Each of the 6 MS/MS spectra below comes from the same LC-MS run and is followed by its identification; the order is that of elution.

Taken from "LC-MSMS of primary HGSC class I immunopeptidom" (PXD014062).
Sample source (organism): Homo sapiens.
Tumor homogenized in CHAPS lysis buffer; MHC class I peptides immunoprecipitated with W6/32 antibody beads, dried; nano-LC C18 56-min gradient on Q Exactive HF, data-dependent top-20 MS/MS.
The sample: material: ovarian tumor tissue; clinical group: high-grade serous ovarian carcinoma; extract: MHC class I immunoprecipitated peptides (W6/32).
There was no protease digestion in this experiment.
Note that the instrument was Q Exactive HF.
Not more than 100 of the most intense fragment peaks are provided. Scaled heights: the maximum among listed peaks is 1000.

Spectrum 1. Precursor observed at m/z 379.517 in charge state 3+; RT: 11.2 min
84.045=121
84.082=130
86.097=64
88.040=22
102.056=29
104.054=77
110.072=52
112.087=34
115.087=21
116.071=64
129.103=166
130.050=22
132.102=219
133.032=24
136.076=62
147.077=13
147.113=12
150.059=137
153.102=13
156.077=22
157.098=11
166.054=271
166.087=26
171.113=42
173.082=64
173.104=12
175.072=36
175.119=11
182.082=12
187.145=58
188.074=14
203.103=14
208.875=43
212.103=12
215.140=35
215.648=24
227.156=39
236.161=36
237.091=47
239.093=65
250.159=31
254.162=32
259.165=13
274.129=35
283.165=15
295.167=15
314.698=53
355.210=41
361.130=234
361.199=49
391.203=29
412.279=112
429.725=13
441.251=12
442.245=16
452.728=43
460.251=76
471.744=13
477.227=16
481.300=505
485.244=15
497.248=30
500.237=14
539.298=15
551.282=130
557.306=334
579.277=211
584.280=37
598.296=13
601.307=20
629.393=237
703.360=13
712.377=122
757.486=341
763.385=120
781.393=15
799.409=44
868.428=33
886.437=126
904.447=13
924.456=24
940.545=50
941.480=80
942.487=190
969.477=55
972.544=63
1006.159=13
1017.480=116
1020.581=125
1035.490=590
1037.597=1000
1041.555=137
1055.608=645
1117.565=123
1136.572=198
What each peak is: 84.045 -> immonium E-H2O; 84.082 -> immonium K-NH3; 102.056 -> immonium E; 104.054 -> immonium M; 112.087 -> immonium R-NH3; 150.059 -> y1; 171.113 -> a2; 237.091 -> y2; 355.210 -> b3; 485.244 -> b9-H2O^2+; 598.296 -> b5; 969.477 -> b9-H2O; 1017.480 -> y9-H2O; 1035.490 -> y9
Interpretation: TPRENSKSSM
P(correct): 90%
Modified residues: none; Bond coverage: 5 of 9; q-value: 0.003

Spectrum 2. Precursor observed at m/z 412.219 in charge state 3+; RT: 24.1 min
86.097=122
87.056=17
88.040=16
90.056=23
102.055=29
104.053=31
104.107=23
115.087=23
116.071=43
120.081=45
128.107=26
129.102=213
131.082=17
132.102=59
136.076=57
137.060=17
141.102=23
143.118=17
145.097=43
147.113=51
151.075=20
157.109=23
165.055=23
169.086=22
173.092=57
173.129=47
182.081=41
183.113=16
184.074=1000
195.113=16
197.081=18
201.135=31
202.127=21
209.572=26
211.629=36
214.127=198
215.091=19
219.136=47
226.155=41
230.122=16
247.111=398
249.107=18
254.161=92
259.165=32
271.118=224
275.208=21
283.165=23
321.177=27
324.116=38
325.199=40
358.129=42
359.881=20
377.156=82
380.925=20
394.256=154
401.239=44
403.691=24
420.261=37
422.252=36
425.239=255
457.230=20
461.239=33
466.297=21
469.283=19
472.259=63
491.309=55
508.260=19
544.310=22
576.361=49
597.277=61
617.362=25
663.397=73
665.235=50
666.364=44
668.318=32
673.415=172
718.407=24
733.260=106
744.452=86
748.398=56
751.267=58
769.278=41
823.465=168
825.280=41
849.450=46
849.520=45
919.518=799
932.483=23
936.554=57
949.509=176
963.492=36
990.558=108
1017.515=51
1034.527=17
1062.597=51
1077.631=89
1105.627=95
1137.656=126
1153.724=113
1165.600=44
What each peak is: 87.056 -> immonium N; 102.055 -> immonium E; 104.053 -> immonium M; 129.102 -> y1-H2O; 147.113 -> y1; 173.129 -> a2; 183.113 -> b2-H2O; 275.208 -> y2; 617.362 -> y5; 748.398 -> y6; 849.450 -> y7; 963.492 -> y8; 1034.527 -> y9
Interpretation: VTANTMENVKK
P(correct): 90%
Modified residues: none; Bond coverage: 7 of 10; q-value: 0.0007

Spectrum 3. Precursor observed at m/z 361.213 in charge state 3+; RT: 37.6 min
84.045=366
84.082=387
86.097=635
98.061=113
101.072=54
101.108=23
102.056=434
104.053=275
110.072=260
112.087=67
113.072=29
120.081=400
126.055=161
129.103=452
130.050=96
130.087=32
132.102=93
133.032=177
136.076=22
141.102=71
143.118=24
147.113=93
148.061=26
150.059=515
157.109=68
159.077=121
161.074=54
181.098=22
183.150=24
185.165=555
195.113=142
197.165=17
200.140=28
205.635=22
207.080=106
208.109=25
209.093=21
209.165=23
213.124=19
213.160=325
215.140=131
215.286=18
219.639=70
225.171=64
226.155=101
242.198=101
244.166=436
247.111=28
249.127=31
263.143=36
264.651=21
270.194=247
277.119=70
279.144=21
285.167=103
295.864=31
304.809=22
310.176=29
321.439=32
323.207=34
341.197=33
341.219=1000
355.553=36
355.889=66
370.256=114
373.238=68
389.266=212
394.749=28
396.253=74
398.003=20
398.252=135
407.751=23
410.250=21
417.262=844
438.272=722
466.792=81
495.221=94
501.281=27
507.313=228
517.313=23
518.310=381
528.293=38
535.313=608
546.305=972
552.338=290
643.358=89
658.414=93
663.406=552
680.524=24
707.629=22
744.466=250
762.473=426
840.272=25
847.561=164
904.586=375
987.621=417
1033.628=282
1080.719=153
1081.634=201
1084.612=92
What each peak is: 84.045 -> immonium Q-NH3; 84.082 -> immonium K-NH3; 86.097 -> immonium L/I; 101.072 -> immonium Q; 101.108 -> immonium K; 104.053 -> immonium M; 110.072 -> immonium H; 112.087 -> immonium R-NH3; 150.059 -> y1; 207.080 -> y2; 285.167 -> b2; 370.256 -> a3; 398.252 -> b3; 466.792 -> b8^2+; 507.313 -> a4; 535.313 -> b4; 663.406 -> b5; 744.466 -> b6-H2O; 762.473 -> b6; 1081.634 -> precursor
Interpretation: RQIHKVLGM
P(correct): 99%
Modified residues: none; Bond coverage: 7 of 8; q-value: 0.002
Probable second peptide in the scan: RIFEPPPPK, 3+, precursor 360.88. Ions: 147.113 -> y1; 244.166 -> y2; 270.194 -> b2; 341.219 -> y3; 417.262 -> b3; 438.272 -> y4; 546.305 -> b4; 643.358 -> b5

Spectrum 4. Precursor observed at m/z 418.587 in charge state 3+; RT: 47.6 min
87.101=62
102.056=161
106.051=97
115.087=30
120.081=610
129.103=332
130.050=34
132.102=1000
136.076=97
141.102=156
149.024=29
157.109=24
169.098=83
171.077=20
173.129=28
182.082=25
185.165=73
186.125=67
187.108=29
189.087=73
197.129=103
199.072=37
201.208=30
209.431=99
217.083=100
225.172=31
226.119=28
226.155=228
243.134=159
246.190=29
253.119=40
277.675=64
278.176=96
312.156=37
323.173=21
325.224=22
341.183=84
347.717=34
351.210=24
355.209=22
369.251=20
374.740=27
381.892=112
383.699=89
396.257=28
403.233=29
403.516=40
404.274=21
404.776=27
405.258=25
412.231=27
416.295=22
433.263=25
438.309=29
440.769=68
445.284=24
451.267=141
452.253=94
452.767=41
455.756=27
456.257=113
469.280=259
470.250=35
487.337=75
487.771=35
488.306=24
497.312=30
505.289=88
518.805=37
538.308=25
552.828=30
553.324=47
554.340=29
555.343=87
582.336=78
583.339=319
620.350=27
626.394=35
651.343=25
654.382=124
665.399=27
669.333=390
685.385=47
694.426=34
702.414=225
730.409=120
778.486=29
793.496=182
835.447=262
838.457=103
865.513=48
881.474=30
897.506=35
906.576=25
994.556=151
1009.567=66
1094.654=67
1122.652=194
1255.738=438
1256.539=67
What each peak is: 102.056 -> immonium E; 132.102 -> y1; 226.155 -> b2; 243.134 -> y2-H2O; 325.224 -> int. PKV; 341.183 -> int. PKD; 347.717 -> b6^2+; 438.309 -> int. PKVI; 445.284 -> b8-NH3^2+; 451.267 -> b4-H2O; 452.253 -> b4-NH3; 469.280 -> b4; 488.306 -> b9-H2O^2+; 497.312 -> b9^2+; 552.828 -> b10-H2O^2+; 654.382 -> int. PKVISE; 665.399 -> int. PKDPKV; 694.426 -> b6; 793.496 -> b7; 906.576 -> b8; 1094.654 -> a10; 1122.652 -> b10
Interpretation: KPKDPKVISEL
P(correct): 99%
Modified residues: none; Bond coverage: 7 of 10; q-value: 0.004

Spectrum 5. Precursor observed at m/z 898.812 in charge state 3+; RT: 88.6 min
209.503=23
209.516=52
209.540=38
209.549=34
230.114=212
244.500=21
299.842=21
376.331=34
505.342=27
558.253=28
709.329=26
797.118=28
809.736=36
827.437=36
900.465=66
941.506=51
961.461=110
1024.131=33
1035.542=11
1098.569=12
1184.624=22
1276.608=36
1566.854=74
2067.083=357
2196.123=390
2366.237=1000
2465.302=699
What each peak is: 230.114 -> b2; 827.437 -> y14^2+; 1098.569 -> y18^2+; 1566.854 -> y13; 2067.083 -> y17; 2196.123 -> y18; 2366.237 -> y20; 2465.302 -> y21
Interpretation: TQVGIEWNLSPVGRVTPKEWRNQ
P(correct): 90%
Modified residues: none; Bond coverage: 6 of 22; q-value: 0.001

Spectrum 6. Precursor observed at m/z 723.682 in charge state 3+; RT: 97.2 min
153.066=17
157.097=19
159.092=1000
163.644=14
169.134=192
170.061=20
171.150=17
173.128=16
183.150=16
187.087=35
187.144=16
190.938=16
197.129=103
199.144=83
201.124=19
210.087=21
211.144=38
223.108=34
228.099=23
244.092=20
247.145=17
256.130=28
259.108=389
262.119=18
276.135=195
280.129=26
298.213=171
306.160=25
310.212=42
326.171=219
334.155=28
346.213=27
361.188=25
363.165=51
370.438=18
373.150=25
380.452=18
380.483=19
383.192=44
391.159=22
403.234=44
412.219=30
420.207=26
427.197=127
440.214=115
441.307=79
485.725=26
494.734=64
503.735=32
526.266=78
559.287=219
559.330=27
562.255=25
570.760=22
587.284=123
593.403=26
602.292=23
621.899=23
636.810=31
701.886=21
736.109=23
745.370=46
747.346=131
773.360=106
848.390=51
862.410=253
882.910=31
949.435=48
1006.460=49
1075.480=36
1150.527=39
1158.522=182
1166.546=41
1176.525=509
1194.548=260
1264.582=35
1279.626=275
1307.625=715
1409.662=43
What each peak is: 159.092 -> immonium W; 169.134 -> int. PV-CO; 173.128 -> a2; 183.150 -> int. LP-CO; 197.129 -> int. PV; 201.124 -> b2; 211.144 -> int. LP; 244.092 -> int. EGG; 262.119 -> int. GGF; 276.135 -> y2; 306.160 -> int. FW-CO; 310.212 -> int. LPV; 326.171 -> int. PVE; 334.155 -> int. FW; 383.192 -> int. PVEG; 391.159 -> int. EGGF; 440.214 -> int. PVEGG; 494.734 -> b10-H2O^2+; 503.735 -> b10^2+; 559.287 -> b5; 587.284 -> int. PVEGGF; 747.346 -> b7; 848.390 -> b8; 862.410 -> y8; 949.435 -> b9; 1006.460 -> b10; 1075.480 -> b11-H2O; 1166.546 -> a12; 1176.525 -> b12-H2O; 1194.548 -> b12; 1279.626 -> a13; 1307.625 -> b13
Interpretation: LSDRSGMTTGSTLPVEGGFWA
P(correct): 90%
Modified residues: none; Bond coverage: 9 of 20; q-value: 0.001